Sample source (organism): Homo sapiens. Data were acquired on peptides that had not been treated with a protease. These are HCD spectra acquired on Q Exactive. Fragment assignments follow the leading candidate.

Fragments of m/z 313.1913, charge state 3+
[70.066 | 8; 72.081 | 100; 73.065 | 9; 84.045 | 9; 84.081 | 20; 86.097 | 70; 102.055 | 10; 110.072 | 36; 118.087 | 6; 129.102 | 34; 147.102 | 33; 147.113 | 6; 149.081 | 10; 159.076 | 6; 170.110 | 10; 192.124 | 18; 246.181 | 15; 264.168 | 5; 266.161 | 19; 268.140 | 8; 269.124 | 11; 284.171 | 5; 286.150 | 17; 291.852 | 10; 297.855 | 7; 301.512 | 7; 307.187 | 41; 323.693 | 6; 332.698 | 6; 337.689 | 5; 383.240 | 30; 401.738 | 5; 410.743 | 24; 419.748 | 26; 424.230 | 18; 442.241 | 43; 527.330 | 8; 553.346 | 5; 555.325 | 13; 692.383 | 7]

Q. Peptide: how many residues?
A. 8 residues.

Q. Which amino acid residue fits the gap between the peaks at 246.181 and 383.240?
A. The observed gap, 137.059, agrees with the residue mass of histidine (H), 137.059.

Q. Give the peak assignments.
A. 118.087 = y1 +V; 246.181 = y2 +K; 383.240 = y3 +H; 192.124 = y3(2+); 553.346 = y5 +GL; 286.150 = b2 +ER; 442.241 = b4 +VG; 555.325 = b5 +L; 692.383 = b6 +H; 410.743 = b7(2+) +K; 268.140 = b2-H2O; 269.124 = b2-NH3; 424.230 = b4-H2O; 337.689 = b6-H2O(2+); 401.738 = b7-H2O(2+); 102.055 = a1; 527.330 = a5; 307.187 = precursor-H2O(3+); 266.161 = internal HK; 72.081 = immonium V; 84.045 = immonium E-H2O; 84.081 = immonium K-NH3; 86.097 = immonium L/I; 110.072 = immonium H

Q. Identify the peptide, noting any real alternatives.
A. ERVGLHKV
Confidence in the match: 99%

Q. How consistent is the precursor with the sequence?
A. The m/z should be 313.1908 in theory, so the error is +1.7 ppm.

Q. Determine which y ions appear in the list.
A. y1, y2, y3 and y5.